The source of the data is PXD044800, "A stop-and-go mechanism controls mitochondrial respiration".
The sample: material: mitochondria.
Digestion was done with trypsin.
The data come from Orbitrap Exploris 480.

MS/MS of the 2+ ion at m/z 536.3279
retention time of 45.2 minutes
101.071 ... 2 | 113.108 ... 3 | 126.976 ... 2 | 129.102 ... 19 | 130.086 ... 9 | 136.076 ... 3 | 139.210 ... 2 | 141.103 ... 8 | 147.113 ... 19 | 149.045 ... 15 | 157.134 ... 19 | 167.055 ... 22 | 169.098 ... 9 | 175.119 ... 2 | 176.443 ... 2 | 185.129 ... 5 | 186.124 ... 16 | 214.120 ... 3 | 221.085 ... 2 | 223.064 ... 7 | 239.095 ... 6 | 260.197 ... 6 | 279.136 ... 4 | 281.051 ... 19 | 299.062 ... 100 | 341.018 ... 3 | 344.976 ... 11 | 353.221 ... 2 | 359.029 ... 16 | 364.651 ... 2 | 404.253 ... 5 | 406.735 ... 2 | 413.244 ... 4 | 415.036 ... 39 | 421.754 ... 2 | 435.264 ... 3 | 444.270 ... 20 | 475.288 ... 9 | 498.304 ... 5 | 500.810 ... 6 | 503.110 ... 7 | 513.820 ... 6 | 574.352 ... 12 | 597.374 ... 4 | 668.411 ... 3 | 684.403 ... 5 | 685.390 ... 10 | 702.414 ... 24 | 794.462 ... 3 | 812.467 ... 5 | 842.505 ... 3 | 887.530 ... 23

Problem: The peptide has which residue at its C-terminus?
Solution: K = lysine.

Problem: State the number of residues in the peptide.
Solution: The peptide has 10 residues.

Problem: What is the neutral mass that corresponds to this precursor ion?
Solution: From (m/z − 1.00728) × 2 we get 1070.641 Da.

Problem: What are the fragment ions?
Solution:
imm Q: 101.071
y1-H2O: 129.102
y1-NH3: 130.086
y1: 147.113
a2: 157.134
b2: 185.129
y2: 260.197
b3-NH3: 353.221
y4: 404.253
b8(2+): 406.735
y8-H2O(2+): 435.264
y8(2+): 444.270
y5: 475.288
b4: 498.304
y9(2+): 500.810
y6: 574.352
b5: 597.374
b6: 668.411
y7-H2O: 684.403
y7-NH3: 685.390
y7: 702.414
b8: 812.467
y8: 887.530

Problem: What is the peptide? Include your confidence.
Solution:
1. ALK[Carbamidomethyl]QVAGSLK	fairly confident

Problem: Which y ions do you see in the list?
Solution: y1, y2, y4, y5, y6, y7, y8 and y9.

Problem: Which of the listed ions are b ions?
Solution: b2, b4, b5, b6 and b8.

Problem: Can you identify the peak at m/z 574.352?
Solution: The annotation at m/z 574.352 is y6, which stands for the last 6 residues (VAGSLK), charge 1+.

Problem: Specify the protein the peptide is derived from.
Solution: ATP synthase subunit alpha, mitochondrial (ATP1, P07251), residues 419 to 428.